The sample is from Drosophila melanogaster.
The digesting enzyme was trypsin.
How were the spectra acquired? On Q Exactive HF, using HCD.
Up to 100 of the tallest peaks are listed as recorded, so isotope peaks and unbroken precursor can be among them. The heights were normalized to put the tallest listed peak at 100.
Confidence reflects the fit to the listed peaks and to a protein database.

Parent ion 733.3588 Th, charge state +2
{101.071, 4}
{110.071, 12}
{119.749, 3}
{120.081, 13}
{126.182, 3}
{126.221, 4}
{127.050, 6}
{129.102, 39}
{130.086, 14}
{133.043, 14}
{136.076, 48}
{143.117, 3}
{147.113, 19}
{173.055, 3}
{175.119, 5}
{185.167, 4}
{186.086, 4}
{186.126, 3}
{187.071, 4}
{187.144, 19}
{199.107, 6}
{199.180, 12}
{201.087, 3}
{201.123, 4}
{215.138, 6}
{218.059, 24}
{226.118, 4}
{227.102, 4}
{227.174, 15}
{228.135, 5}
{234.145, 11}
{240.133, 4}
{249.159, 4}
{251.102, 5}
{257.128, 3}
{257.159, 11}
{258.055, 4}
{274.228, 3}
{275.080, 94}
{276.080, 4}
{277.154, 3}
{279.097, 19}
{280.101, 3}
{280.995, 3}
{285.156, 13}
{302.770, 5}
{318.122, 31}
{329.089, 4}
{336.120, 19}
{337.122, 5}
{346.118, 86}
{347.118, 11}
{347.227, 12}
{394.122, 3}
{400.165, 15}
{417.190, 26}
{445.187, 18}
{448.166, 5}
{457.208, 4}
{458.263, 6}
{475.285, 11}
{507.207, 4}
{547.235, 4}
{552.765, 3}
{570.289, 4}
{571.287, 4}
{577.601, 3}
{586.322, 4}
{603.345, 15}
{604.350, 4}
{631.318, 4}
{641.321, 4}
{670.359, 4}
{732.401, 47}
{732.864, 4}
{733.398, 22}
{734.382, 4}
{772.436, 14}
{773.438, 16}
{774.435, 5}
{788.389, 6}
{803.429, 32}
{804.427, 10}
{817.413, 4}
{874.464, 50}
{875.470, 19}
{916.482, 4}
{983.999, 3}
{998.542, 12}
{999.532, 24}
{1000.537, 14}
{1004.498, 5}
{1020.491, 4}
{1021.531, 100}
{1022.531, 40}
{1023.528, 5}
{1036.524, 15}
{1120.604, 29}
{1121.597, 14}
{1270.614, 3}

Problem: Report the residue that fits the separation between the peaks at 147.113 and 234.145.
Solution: Spacing 87.032 -> serine (S), residue mass 87.032.

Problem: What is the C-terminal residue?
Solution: K, that is, lysine.

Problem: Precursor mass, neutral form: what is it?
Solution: It comes to 1464.703 Da, via (m/z − 1.00728) × 2.

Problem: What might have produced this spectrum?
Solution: C[Carbamidomethyl]GGAVFAAEQQLSK
Certainty: 99%

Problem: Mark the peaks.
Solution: y9+ (1021.531), b3+ (275.080), b4+ (346.118), y8+ (874.464), y9+ iso1 (1022.531), y1-H2O+ (129.102), y7+ (803.429), a4+ (318.122), y10+ (1120.604), a5+ (417.190), b2+ (218.059), y8+ iso1 (875.470), y1+ (147.113), b5+ (445.187), y5+ (603.345), y1-NH3+ (130.086), a1+ (133.043), immonium F (120.081), int. GGAV (285.156), y3+ (347.227), y4+ (475.285), y2+ (234.145), b4+ iso1 (347.118), y7+ iso1 (804.427), y4-NH3+ (458.263), y9-NH3+ (1004.498), int. GAV (228.135), y9+ iso2 (1023.528), int. LS (201.123), y5-NH3+ (586.322), immonium Q (101.071), int. GGA (186.086), y5+ iso1 (604.350), int. AE (201.087)

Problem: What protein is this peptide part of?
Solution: Muscle LIM protein Mlp84B (Mlp84B, Q24400), residues 328 to 341.